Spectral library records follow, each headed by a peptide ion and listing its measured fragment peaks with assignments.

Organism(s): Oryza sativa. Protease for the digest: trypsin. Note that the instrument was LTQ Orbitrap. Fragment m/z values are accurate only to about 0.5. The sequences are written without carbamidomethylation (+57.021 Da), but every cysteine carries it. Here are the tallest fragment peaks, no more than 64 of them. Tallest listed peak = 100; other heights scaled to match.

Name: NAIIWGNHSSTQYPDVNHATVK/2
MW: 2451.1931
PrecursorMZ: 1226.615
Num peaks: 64
669.5 4
768.5 16 y7
769.6 4 y7 isotope
906.4 10 b8
928.1 4 y17^2+
963.3 7 y9-NH3
980.4 33 y9
981.4 8 y9 isotope
993.4 6 b9
1011.6 5
1012.6 7
1018.1 5
1021.1 19 y18^2+
1045.0 7
1053.6 8 b19^2+
1054.3 4
1068.7 6
1069.5 4
1077.3 10 y19^2+
1078.2 8
1081.7 4
1086.5 4
1095.2 13
1103.9 4
1104.5 3
1125.5 4 y10-H2O
1126.6 4
1131.2 4
1132.0 4
1134.0 3 y20^2+
1135.9 6
1136.5 7
1139.8 3
1143.5 11 y10
1144.1 4
1144.9 40
1153.5 14 a11 or b21^2+
1154.2 17
1162.6 8
1199.9 11
1200.8 9
1208.6 17
1209.4 100
1309.4 8
1310.3 5
1372.6 5 y12
1454.8 4 b13-H2O
1455.6 7 b13-NH3
1459.5 6
1460.7 5
1472.5 34 b13
1473.7 16 b13 isotope
1546.6 12 y14
1547.7 7 y14 isotope
1666.9 4
1667.8 6 b15-NH3
1683.8 8 y15
1684.7 27 b15
1685.7 10 b15 isotope
1783.7 7 b16
1784.7 5 b16 isotope
1854.8 9 y17
1855.8 6 y17 isotope
1897.7 4 b17
P(correct): 0.99